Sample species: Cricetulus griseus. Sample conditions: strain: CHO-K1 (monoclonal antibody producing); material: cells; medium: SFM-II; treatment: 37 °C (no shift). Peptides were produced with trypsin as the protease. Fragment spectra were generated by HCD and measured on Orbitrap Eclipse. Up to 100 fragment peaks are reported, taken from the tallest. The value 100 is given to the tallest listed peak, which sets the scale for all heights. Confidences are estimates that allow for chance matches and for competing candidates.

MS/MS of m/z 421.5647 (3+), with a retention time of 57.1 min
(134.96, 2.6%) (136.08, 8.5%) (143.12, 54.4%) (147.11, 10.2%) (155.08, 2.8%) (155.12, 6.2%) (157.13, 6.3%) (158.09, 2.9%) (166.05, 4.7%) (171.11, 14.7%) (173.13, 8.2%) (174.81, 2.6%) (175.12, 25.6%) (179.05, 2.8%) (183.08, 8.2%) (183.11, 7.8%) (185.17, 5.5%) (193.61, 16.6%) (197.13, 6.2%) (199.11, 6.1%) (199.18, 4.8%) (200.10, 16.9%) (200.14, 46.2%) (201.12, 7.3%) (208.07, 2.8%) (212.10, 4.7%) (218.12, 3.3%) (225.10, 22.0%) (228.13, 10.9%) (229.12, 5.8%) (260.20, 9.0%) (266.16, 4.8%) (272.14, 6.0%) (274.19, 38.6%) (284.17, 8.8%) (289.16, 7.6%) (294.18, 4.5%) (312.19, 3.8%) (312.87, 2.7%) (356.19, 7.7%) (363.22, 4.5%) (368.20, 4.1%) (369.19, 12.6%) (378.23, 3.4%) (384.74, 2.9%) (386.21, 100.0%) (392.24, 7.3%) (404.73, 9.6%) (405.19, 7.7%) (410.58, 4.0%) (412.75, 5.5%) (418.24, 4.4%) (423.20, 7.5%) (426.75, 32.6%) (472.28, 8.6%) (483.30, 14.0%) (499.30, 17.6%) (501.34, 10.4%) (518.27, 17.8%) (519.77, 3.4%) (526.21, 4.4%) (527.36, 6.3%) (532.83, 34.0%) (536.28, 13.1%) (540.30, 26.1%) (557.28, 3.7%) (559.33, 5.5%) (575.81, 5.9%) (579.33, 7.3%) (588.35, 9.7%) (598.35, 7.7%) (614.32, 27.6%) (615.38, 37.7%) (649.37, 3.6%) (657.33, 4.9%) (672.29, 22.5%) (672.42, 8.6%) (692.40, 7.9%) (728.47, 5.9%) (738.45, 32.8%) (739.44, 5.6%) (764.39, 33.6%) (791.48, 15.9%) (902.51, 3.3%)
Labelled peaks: y1+ = 175.12 | y2+ = 289.16 | y3+ = 386.21 | y3++ = 193.61 | y4+ = 499.30 | y5+ = 614.32 | b2+ = 225.10 | b4+ = 423.20 | b4++ = 212.10 | b5+ = 536.28 | b6+ = 649.37 | b7+ = 764.39 | y1-NH3+ = 158.09 | y2-NH3+ = 272.14 | y3-H2O+ = 368.20 | y3-NH3+ = 369.19 | y10-H2O++ = 579.33 | b4-H2O+ = 405.19 | b5-H2O+ = 518.27 | internal-PTI-H2O = 294.18 | internal-PTI = 312.19 | internal-PTILD = 540.30
ID: SHPTILDIPNR (99%)
PTMs: none | Intensity explained: 36% | Precursor neutral mass: 1261.672 Da